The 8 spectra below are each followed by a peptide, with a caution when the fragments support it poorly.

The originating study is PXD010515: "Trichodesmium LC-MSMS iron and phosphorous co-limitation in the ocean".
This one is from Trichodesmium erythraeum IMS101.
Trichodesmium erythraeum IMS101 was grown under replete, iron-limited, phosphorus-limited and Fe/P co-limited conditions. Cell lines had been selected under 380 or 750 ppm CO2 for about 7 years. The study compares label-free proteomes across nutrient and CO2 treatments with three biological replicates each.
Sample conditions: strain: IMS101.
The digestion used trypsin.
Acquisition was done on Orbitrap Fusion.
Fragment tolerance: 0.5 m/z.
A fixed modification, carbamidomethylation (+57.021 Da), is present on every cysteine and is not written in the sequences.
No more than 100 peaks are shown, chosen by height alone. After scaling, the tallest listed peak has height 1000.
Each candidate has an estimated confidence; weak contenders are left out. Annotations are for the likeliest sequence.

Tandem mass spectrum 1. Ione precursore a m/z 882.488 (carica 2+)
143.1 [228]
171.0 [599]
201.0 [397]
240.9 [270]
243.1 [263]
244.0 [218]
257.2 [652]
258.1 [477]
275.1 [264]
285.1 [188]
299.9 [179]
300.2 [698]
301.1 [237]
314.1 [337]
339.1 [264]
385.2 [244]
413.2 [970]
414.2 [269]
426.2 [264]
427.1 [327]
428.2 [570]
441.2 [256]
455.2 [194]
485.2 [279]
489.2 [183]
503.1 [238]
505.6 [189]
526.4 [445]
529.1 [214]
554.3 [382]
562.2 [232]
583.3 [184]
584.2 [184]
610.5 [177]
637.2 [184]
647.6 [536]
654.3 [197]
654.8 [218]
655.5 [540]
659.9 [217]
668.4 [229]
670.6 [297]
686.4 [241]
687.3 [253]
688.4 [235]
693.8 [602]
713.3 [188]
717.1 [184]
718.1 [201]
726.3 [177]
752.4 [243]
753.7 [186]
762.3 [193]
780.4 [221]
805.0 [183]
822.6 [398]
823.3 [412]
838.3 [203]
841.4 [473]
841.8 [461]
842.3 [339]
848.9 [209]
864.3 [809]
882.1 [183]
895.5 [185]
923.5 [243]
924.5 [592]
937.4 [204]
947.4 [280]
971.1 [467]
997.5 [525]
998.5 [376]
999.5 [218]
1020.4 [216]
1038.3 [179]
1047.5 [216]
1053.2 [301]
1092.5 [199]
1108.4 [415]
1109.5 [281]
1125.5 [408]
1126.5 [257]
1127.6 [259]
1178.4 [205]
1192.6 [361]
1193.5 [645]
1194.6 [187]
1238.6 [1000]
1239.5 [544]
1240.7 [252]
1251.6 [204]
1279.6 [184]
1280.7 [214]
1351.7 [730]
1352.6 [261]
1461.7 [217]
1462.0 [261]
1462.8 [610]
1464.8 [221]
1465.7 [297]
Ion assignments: 275.1 (y2); 485.2 (y4); 687.3 (y6); 841.4 (y8); 997.5 (y9); 1125.5 (y10); 1238.6 (y11); 1351.7 (y12); 1464.8 (y13); 171.0 (b2); 300.2 (b3); 413.2 (b4); 526.4 (b5); 923.5 (b8); 1192.6 (b11); 1279.6 (b12); 257.2 (y2-H2O); 726.3 (y7-H2O); 143.1 (a2); 385.2 (a4); 895.5 (a8); 414.2 (b4 isotope); 998.5 (y9 isotope); 1126.5 (y10 isotope); 1239.5 (y11 isotope); 1352.6 (y12 isotope)
Top hit: VAEIIIQRPGDSPIQQ (prob. 99%)
Share of listed intensity explained: 34%
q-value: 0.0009
Protein match: Carboxysome assembly protein CcmM (Tery_3849, Q10XY3)
Species: Trichodesmium erythraeum
Neutral mass: 1762.961 Da

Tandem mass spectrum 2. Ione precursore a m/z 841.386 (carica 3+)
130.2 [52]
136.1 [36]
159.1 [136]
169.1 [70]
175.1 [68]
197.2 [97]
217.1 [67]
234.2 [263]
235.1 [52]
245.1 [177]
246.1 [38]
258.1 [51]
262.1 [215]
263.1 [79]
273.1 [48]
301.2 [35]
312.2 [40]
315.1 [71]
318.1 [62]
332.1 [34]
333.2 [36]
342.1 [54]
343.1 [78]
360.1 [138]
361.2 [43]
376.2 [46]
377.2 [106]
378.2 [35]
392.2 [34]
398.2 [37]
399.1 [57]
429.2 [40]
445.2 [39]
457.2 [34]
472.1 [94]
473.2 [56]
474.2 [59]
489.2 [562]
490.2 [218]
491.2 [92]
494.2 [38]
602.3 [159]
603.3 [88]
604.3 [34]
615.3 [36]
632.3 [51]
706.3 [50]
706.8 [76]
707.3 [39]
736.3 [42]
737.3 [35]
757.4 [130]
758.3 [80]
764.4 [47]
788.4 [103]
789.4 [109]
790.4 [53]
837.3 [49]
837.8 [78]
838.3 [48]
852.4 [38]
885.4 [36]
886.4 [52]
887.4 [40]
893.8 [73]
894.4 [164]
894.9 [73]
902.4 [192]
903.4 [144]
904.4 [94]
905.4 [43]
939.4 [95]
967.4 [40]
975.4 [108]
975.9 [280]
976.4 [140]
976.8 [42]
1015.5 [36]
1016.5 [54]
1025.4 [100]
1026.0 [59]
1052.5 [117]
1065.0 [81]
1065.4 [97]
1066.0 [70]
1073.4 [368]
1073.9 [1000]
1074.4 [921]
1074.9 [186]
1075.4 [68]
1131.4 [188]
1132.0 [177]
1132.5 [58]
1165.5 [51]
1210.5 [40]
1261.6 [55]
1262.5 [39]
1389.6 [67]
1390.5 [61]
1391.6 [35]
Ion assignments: 175.1 (y1); 392.2 (y3); 489.2 (y4); 602.3 (y5); 788.4 (y6); 902.4 (y7); 1015.5 (y8); 837.3 (y14(2+)); 894.4 (y15(2+)); 975.9 (y16(2+)); 1025.4 (y17(2+)); 1073.9 (y18(2+)); 1131.4 (y19(2+)); 262.1 (b2); 377.2 (b3); 474.2 (b4); 736.3 (b6); 472.1 (y4-NH3); 360.1 (b3-NH3); 457.2 (b4-NH3); 234.2 (a2); 245.1 (b2-NH3 or y4(2+)); 1065.0 (y18-NH3(2+) or y18-H2O(2+)); 136.1 (imm(Y)); 159.1 (imm(W)); 361.2 (b3-NH3 isotope); 378.2 (b3 isotope); 490.2 (y4 isotope)
Top hit: NFDPVYLFDEGSTINWIPCGR, carrying a sodium ion in place of a proton (+21.982 Da) at an undetermined site (prob. 90%)
Protein match: phosphoribulokinase (Tery_3654, Q10YF7)
Species: Trichodesmium erythraeum
Neutral mass: 2521.136 Da

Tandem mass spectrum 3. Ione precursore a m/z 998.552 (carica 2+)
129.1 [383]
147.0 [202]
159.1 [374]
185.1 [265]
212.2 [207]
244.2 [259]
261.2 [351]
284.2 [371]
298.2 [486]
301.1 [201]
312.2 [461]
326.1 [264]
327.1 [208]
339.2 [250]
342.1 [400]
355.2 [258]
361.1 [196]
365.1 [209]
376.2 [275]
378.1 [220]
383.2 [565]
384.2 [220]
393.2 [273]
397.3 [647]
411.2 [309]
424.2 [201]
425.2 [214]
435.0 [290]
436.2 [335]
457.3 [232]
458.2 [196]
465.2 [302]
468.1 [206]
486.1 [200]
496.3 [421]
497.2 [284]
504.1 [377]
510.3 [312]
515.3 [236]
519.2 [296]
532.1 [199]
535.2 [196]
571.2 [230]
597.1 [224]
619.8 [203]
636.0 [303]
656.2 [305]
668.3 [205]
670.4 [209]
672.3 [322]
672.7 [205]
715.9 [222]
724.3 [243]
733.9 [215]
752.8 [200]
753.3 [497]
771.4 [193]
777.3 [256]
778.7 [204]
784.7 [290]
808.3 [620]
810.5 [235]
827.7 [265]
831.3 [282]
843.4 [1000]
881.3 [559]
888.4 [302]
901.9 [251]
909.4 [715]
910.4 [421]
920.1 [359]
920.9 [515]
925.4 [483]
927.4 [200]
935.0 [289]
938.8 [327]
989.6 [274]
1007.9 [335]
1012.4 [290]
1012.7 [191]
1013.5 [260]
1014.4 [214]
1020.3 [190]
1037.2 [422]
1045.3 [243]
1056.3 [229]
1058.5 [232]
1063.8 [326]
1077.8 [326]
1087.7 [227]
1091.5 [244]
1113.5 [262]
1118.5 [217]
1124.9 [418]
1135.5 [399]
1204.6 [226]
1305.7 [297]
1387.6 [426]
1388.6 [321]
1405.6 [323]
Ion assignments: 147.0 (y1); 261.2 (y2); 376.2 (y3); 504.1 (y4); 888.4 (y8); 1387.6 (y13); 312.2 (b3); 383.2 (b4); 496.3 (b5); 129.1 (y1-H2O); 486.1 (y4-H2O); 185.1 (a2); 284.2 (a3); 355.2 (a4); 989.6 (prec-H2O(2+)); 1388.6 (y13 isotope)
Top hit: LVVALLPDESAATVIQN(deam)NK (prob. 95%)
Share of listed intensity explained: 18%
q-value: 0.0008
Protein match: Phosphonate ABC transporter, periplasmic phosphonate-binding protein (Tery_0366, Q119I9)
Species: Trichodesmium erythraeum
Neutral mass: 1995.089 Da

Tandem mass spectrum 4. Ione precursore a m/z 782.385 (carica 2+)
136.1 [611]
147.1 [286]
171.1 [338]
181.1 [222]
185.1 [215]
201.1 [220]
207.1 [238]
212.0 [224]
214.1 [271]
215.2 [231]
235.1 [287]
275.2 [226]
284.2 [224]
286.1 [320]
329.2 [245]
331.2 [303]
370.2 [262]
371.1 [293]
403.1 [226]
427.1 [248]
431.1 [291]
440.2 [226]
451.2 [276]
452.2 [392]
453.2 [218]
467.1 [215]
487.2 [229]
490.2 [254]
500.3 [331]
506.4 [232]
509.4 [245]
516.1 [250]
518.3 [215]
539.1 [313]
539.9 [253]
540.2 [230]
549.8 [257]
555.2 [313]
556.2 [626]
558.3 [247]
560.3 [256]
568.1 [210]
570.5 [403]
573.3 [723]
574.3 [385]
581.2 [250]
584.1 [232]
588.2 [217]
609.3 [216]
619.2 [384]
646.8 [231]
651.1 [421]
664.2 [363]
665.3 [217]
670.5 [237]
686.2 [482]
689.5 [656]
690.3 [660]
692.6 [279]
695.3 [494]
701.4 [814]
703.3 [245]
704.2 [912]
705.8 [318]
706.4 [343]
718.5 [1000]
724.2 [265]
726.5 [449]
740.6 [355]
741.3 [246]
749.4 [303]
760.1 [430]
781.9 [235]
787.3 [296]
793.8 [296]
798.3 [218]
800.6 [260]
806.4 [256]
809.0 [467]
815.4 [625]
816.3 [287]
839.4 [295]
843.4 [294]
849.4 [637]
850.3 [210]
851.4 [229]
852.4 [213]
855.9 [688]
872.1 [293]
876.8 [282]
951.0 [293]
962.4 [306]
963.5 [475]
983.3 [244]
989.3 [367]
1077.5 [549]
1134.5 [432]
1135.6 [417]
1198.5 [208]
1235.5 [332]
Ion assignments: 147.1 (y1); 573.3 (y5); 686.2 (y6); 815.4 (y7); 962.4 (y8); 1077.5 (y9); 539.1 (y9(2+)); 1134.5 (y10); 1235.5 (y11); 329.2 (b3); 487.2 (b5); 749.4 (b7); 370.2 (y3-H2O); 371.1 (y3-NH3); 555.2 (y5-H2O); 584.1 (b6-H2O); 816.3 (y7 isotope)
Top hit: VDNTGN(deam)FELGQQIK (prob. 90%)
Share of listed intensity explained: 18%
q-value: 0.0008
Protein match: Large ribosomal subunit protein uL3 (rplC, Q110A7)
Species: Trichodesmium erythraeum
Neutral mass: 1562.755 Da

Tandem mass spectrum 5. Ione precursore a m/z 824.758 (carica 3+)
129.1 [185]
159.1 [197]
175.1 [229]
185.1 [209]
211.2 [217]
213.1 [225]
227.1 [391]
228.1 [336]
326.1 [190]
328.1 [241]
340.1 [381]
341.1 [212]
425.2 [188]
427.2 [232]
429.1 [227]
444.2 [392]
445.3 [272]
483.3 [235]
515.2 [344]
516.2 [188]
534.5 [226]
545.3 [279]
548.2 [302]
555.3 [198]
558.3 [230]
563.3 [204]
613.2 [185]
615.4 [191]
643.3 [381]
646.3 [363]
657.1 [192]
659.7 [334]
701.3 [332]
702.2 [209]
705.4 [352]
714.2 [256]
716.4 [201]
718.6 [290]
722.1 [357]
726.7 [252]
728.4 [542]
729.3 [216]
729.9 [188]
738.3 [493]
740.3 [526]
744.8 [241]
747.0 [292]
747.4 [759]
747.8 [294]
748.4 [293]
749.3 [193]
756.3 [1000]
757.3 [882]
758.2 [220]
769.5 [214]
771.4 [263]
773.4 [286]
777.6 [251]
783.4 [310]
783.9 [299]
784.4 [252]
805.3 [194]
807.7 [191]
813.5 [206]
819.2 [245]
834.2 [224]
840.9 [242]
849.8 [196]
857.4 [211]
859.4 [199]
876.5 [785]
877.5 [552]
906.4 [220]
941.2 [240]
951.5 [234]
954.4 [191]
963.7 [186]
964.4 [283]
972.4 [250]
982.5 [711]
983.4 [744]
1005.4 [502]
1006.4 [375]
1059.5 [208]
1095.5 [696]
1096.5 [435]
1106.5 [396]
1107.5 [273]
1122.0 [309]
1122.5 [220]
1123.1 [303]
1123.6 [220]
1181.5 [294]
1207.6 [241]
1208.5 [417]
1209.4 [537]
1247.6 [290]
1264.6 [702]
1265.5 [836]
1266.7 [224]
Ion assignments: 175.1 (y1); 444.2 (y4); 545.3 (y5); 646.3 (y6); 747.4 (y7); 876.5 (y8); 1005.4 (y9); 1106.5 (y10); 1207.6 (y11); 1264.6 (y12); 515.2 (b4); 643.3 (b5); 756.3 (b6); 982.5 (b8); 1095.5 (b9); 548.2 (b9(2+)); 1208.5 (b10); 1265.5 (b11); 738.3 (b6-H2O); 427.2 (b7(2+) or y4-NH3); 859.4 (y8-NH3 or y16(2+)); 964.4 (b17(2+) or b8-H2O); 1247.6 (b11-H2O or y12-NH3); 877.5 (y8 isotope); 1006.4 (y9 isotope); 1096.5 (b9 isotope); 1107.5 (y10 isotope); 1266.7 (b11 isotope)
Top hit: N(deam)RQDQLPELIGTTEETTTGIVR (prob. 70%); NRQ(deam)DQLPELIGTTEETTTGIVR (prob. 20%)
Protein match: Adenosylhomocysteinase (ahcY, Q111K6)
Species: Trichodesmium erythraeum
Neutral mass: 2471.252 Da

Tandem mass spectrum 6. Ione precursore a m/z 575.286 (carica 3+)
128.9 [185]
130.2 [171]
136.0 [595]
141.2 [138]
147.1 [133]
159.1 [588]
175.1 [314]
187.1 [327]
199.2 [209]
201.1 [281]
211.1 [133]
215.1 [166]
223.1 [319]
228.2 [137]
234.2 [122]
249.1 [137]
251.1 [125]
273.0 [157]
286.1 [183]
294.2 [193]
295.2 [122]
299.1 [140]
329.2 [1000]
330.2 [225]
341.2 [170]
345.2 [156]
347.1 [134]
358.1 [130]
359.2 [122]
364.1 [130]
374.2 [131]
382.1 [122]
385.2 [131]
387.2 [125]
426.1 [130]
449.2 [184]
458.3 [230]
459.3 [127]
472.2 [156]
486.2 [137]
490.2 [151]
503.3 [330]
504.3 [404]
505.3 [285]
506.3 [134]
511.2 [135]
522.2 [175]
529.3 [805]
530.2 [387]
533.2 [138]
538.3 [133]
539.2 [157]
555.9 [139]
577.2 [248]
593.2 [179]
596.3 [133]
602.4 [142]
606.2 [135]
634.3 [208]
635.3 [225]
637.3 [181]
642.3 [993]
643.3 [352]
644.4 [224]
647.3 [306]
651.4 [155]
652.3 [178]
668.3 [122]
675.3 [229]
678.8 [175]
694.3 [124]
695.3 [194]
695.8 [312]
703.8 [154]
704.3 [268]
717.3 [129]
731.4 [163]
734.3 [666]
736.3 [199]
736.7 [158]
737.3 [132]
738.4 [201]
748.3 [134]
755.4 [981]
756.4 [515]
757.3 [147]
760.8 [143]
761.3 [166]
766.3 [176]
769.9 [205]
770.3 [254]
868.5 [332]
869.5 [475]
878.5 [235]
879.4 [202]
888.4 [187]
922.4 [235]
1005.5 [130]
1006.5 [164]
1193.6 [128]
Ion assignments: 175.1 (y1); 329.2 (y3); 458.3 (y4); 529.3 (y5); 642.3 (y6); 755.4 (y7); 868.5 (y8); 1005.5 (y9); 503.3 (y9(2+)); 596.3 (y11(2+)); 647.3 (y12(2+)); 703.8 (y13(2+)); 769.9 (y14(2+)); 187.1 (b2); 533.2 (b5); 634.3 (b12(2+)); 215.1 (y2-NH3); 511.2 (y5-H2O); 159.1 (a2); 643.3 (y6 isotope); 756.4 (y7 isotope)
Top hit: N(deam)AMNTGEHLLIAEPGR (prob. 75%); NAMN(deam)TGEHLLIAEPGR (prob. 20%)
Protein match: Aldose 1-epimerase (Tery_3963, Q10XN6)
Species: Trichodesmium erythraeum
Neutral mass: 1722.836 Da

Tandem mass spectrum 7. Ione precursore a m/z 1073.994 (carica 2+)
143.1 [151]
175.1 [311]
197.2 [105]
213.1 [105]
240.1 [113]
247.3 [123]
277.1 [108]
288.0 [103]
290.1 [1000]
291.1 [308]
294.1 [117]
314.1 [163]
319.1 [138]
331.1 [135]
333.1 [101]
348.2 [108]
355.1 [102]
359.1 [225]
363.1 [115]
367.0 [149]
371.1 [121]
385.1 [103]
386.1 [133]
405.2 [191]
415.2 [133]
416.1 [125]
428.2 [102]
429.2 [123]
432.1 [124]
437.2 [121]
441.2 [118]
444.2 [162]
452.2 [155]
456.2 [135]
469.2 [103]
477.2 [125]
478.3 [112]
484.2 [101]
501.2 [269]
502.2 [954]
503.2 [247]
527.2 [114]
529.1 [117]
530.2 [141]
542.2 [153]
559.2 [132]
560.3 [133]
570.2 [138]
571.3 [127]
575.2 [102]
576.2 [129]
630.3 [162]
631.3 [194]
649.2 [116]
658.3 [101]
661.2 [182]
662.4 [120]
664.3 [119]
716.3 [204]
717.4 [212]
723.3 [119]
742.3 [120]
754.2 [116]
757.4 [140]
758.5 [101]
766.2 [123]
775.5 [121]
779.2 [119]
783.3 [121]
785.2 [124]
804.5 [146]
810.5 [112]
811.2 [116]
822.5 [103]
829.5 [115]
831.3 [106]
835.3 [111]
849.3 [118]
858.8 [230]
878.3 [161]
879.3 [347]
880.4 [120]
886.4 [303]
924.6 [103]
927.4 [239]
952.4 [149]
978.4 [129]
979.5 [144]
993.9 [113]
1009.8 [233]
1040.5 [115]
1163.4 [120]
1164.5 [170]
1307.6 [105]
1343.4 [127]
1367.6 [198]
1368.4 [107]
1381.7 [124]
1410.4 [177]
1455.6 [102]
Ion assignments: 175.1 (y1); 290.1 (y2); 405.2 (y3); 502.2 (y4); 631.3 (y5); 879.3 (y7); 978.4 (y8); 1163.4 (y10); 1367.6 (y12); 432.1 (b4); 484.2 (y4-H2O); 415.2 (b4-NH3); 529.1 (b6-NH3); 143.1 (a2); 503.2 (y4 isotope); 880.4 (y7 isotope); 1368.4 (y12 isotope)
Top hit: GIFNGGFSGFGQVTFEPN(deam)DR (prob. 98%)
Share of listed intensity explained: 28%
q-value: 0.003
Protein match: Carbohydrate-selective porin OprB (Tery_4465, Q10WC2)
Species: Trichodesmium erythraeum
Neutral mass: 2145.973 Da

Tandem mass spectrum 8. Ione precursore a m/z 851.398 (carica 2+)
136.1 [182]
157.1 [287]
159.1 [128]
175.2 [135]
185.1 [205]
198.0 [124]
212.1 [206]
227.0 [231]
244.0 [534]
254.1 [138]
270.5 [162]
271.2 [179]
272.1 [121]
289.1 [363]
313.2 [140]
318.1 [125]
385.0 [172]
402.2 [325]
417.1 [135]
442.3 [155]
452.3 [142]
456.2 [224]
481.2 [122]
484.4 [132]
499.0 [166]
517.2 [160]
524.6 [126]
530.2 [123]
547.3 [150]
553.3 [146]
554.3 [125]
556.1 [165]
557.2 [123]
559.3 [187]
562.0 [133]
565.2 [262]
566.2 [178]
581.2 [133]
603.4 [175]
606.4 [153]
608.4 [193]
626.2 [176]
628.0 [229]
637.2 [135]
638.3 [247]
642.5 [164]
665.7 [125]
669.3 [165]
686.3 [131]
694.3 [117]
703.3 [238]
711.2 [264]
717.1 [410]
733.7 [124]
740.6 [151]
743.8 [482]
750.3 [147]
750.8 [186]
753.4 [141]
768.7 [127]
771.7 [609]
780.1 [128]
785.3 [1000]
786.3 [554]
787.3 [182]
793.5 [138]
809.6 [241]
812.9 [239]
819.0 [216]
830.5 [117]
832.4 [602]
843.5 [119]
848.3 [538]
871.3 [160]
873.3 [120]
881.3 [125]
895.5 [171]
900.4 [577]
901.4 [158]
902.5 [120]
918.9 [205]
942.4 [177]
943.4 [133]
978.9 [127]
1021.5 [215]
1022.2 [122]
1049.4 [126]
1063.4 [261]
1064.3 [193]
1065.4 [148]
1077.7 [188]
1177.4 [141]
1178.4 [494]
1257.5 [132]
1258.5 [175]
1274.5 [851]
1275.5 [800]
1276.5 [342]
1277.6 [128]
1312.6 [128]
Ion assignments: 175.2 (y1); 289.1 (y2); 402.2 (y3); 565.2 (y4); 785.3 (y6); 900.4 (y7); 1063.4 (y8); 1177.4 (y9); 1274.5 (y10); 185.1 (b2); 313.2 (b3); 547.3 (y4-H2O); 1257.5 (y10-NH3); 157.1 (a2 or y1-H2O); 136.1 (imm(Y)); 786.3 (y6 isotope); 901.4 (y7 isotope); 1064.3 (y8 isotope); 1275.5 (y10 isotope)
Top hit: AIQDPNYN(deam)GYYINR (prob. 95%)
Share of listed intensity explained: 30%
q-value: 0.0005
Protein match: Glycosyl transferase, family 2 (Tery_3434, Q10YZ7)
Species: Trichodesmium erythraeum
Neutral mass: 1700.781 Da